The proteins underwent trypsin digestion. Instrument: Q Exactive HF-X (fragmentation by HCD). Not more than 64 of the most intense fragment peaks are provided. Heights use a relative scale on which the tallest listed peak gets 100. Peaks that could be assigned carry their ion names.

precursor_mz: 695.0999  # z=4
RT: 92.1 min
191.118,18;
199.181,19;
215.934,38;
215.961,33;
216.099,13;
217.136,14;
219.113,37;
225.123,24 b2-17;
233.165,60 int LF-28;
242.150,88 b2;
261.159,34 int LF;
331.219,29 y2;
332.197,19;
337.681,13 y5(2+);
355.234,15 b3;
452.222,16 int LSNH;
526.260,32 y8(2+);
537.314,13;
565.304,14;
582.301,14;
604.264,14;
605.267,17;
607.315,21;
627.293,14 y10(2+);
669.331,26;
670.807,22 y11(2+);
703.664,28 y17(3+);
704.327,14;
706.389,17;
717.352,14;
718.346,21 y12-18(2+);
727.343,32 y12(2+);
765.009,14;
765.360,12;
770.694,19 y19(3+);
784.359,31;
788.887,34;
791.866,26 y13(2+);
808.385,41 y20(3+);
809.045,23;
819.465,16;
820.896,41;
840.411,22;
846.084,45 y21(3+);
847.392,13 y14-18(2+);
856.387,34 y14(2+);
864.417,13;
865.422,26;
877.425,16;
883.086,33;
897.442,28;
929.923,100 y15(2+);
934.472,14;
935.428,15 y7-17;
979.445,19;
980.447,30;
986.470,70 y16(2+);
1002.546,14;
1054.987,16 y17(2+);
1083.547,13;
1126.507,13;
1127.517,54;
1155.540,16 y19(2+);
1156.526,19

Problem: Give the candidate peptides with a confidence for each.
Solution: LQLLSNHLFEELSSDVYDEVDRR
Probability: 0.99

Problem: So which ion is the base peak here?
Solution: The peak at m/z 929.923 is y15(2+): the last 15 residues (FEELSSDVYDEVDRR), charge 2+.

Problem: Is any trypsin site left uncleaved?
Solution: Number missed: 1, directly after R22.

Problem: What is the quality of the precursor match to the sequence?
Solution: Calculated m/z 695.0990 implies an error of +1.3 ppm.

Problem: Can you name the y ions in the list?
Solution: y2, y5, y8, y10, y11, y12, y13, y14, y15, y16, y17, y19, y20 and y21.